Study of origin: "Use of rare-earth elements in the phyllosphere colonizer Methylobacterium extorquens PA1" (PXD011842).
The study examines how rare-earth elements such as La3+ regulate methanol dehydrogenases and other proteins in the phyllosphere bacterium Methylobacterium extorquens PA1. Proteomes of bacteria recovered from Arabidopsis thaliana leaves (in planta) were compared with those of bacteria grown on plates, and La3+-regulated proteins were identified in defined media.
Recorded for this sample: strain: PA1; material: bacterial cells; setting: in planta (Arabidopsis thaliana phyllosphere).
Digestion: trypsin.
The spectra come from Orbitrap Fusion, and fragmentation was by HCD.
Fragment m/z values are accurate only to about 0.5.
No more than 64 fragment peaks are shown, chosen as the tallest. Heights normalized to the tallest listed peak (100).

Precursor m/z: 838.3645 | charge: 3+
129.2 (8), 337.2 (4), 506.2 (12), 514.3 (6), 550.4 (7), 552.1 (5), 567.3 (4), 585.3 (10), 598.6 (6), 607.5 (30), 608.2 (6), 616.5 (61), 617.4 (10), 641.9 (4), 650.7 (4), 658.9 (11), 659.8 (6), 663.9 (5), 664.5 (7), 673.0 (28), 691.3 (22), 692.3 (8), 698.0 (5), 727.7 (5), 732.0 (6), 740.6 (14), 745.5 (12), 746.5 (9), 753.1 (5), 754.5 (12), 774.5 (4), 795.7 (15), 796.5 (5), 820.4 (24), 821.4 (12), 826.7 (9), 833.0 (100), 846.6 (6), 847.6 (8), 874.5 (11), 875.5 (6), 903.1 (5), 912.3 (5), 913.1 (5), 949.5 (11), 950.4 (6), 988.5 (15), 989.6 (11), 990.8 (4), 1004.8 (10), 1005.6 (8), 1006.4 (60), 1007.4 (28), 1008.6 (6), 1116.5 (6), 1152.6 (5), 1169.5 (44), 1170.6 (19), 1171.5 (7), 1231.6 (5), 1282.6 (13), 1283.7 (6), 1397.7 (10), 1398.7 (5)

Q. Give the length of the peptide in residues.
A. Residues: 21.

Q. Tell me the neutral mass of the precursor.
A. M = (m/z − 1.00728) × 3 = 2512.072 Da.

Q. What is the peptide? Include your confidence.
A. ELRDAC(+57.02)ENKDIYGEEGQGNC(+57.02)R
Confidence: near certain, 99%

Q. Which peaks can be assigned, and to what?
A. b10 2+ 616.5, y9 1006.4, y10 1169.5, b10-H2O 2+ 607.5, y9 M+1 1007.4, b11 2+ 673.0, y7 820.4, y6 691.3, y10 M+1 1170.6, y20 3+ 795.7, b8 988.5, y11 1282.6, y4 506.2, y7 M+1 821.4, b12 2+ or y13-H2O 2+ 754.5, b6 or b12-H2O 2+ 745.5, y8 949.5, b8 M+1 989.6, b7 874.5, y12 1397.7, b5 or y10 2+ 585.3, b17 2+ 1004.8, b14 2+ 847.6, y6 M+1 692.3, b9 1116.5, y11 M+1 1283.7, b4 514.3, y8 M+1 950.4, b7 M+1 875.5, b11-H2O 2+ 663.9, y12 M+1 1398.7, b15-H2O 2+ 903.1, b10 1231.6, y11 2+ 641.9, b5-H2O 567.3